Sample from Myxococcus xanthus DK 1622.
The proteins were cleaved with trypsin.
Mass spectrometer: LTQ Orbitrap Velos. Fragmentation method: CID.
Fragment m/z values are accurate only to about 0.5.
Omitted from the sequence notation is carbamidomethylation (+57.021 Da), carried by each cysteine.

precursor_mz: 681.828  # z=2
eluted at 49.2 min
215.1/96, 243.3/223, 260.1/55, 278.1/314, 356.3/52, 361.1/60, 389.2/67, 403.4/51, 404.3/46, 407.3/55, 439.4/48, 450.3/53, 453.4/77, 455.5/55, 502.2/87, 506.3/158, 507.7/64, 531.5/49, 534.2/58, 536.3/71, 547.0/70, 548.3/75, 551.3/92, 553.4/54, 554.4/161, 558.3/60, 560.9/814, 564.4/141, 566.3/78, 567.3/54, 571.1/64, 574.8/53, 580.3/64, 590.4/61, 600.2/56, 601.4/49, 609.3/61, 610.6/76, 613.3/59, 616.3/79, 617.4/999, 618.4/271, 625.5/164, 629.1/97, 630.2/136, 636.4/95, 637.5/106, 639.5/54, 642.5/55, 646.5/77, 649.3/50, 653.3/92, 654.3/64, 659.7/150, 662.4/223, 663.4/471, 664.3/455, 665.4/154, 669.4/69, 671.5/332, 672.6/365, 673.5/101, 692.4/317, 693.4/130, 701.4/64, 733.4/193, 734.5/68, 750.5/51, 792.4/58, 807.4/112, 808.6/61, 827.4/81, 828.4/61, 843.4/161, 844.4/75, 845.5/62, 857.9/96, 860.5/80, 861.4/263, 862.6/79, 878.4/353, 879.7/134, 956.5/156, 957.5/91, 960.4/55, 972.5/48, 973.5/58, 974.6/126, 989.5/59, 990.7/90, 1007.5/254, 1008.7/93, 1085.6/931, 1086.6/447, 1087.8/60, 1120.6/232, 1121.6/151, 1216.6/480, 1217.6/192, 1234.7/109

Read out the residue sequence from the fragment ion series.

The precursor at m/z 681.828, charge 2+, has a neutral mass of 1361.641 Da.

y series, read from the C-terminus, starting from water plus a proton (19.018):
y2 278.1: +259.1 = a gap that could be C(+57.02) + V, or K/Q + M
y3 407.3: +129.2 = E
y4 536.3: +129.0 = E
y5 692.4: +156.1 = R
y6 807.4: +115.0 = D
y7 878.4: +71.0 = A
y8 1007.5: +129.1 = E
y9 1120.6: +113.1 = L/I
Intact peptide (MH+) less the final y ion: 242.0 = a gap that could be E + L/I, or K/Q + N

b series read N-terminus first; origin at a proton (1.007):
b2 243.3: +242.3 = a gap that could be E + L/I, or K/Q + N
b3 356.3: +113.0 = L/I
b 671.5: +315.2 = a gap that could be E + W
b 827.4: +155.9 = R
b 956.5: +129.1 = E
b 1085.6: +129.1 = E
b 1216.6: +131.0 = M
From the final b ion to the full peptide (MH+, water subtracted): 128.0 = K/Q

Reading, N- to C-terminus: [242.3]LEADREEM(K/Q) (unresolved stretches are given as masses). I and L are not distinguished.

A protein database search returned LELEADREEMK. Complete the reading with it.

LE weighs 242.127, for the gap of 242.3.
Calculated mass 1361.650 Da; observed 1361.641 Da.

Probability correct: 99%
Annotation: 215.1 -> a2 | 243.3 -> b2 | 278.1 -> y2 | 356.3 -> b3 | 389.2 -> y3-H2O | 407.3 -> y3 | 536.3 -> y4 | 560.9 -> y9(2+) | 625.5 -> y10(2+) | 653.3 -> b6-H2O | 671.5 -> b6 | 672.6 -> p-H2O(2+) | 692.4 -> y5 | 693.4 -> y5 iso1 | 807.4 -> y6 | 808.6 -> y6 iso1 | 827.4 -> b7 | 860.5 -> y7-H2O | 861.4 -> y7-NH3 | 862.6 -> y7-NH3 iso1 | 878.4 -> y7 | 956.5 -> b8 | 957.5 -> b8 iso1 | 989.5 -> y8-H2O | 1007.5 -> y8 | 1008.7 -> y8 iso1 | 1085.6 -> b9 | 1086.6 -> b9 iso1 | 1120.6 -> y9 | 1121.6 -> y9 iso1 | 1216.6 -> b10 | 1217.6 -> b10 iso1